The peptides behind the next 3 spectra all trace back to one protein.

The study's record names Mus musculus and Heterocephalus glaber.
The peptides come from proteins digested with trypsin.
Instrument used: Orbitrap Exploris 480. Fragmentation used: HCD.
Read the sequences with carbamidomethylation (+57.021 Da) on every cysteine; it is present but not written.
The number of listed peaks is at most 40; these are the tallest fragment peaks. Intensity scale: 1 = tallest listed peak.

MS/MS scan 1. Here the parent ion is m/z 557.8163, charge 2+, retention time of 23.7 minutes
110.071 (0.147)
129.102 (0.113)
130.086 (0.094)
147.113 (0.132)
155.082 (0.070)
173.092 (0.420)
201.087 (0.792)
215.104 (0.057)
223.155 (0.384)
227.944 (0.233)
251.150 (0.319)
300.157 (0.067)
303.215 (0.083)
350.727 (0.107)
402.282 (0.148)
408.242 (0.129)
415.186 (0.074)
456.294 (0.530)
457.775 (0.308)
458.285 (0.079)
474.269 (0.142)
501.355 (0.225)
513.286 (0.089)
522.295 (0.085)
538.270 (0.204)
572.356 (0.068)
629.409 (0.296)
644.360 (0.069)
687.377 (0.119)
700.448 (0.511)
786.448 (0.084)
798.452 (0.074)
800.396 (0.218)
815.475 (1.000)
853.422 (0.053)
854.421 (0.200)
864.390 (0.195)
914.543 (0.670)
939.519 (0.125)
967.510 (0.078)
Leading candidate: AEVDAQVVRK
Confidence: 99%
Fragment matches: 129.102 = y1-18; 130.086 = y1-17; 147.113 = y1; 173.092 = a2; 201.087 = b2; 215.104 = int. VD; 300.157 = b3; 303.215 = y2; 350.727 = y6^2; 402.282 = y3; 408.242 = y7^2; 415.186 = b4; 457.775 = y8^2; 501.355 = y4; 513.286 = y9-18^2; 522.295 = y9^2; 629.409 = y5; 700.448 = y6; 798.452 = y7-17; 815.475 = y7; 914.543 = y8

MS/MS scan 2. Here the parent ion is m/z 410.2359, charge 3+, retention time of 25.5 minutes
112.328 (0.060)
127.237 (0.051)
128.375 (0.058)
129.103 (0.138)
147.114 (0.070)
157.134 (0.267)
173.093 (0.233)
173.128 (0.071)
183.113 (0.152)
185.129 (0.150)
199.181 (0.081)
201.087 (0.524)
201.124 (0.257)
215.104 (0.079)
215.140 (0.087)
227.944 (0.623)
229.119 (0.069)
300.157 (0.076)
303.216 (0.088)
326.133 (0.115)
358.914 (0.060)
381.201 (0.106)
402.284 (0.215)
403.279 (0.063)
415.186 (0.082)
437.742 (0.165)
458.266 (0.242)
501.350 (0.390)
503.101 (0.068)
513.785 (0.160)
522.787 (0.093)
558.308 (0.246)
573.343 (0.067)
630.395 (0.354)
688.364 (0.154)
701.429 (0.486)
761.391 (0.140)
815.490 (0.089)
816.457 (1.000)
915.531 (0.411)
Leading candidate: IAEVDAQ[Deamidated]VVRK
Confidence: 99%
Fragment matches: 129.103 = y1-18; 147.114 = y1; 157.134 = a2; 173.093 = int. AE-28; 185.129 = b2; 201.087 = int. AE; 201.124 = int. EV-28; 215.104 = int. VD; 229.119 = int. EV; 300.157 = int. AEV; 303.216 = y2; 402.284 = y3; 415.186 = int. AEVD; 458.266 = y8^2; 501.350 = y4; 513.785 = y9-18^2; 522.787 = y9^2; 558.308 = y10^2; 630.395 = y5; 701.429 = y6; 816.457 = y7; 915.531 = y8

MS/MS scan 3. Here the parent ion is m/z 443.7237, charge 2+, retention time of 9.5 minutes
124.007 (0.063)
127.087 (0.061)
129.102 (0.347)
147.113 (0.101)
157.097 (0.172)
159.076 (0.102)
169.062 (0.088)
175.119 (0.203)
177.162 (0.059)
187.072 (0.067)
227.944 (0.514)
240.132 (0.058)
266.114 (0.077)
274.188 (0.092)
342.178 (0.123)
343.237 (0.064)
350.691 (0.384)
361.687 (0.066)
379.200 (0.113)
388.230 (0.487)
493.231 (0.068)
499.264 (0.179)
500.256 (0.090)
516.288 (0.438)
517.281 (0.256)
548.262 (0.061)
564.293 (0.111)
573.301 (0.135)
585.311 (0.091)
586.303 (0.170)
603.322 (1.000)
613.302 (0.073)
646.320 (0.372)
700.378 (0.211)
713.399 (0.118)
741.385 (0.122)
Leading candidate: EGPSQNVR
Confidence: 99%
Fragment matches: 159.076 = a2; 169.062 = b2-18; 175.119 = y1; 187.072 = b2; 266.114 = b3-18; 274.188 = y2; 342.178 = y6-17^2; 350.691 = y6^2; 379.200 = y7^2; 388.230 = y3; 499.264 = y4-17; 516.288 = y4; 585.311 = y5-18; 603.322 = y5; 700.378 = y6

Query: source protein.
Cytochrome b-c1 complex subunit 1, mitochondrial (LOC101719627, G5AVL7, Heterocephalus glaber).

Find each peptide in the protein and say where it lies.
EGPSQNVR (202-209), IAEVDAQVVRK (433-443), AEVDAQVVRK (434-443).

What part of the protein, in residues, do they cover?
covered=19; length=480 residues; coverage=4%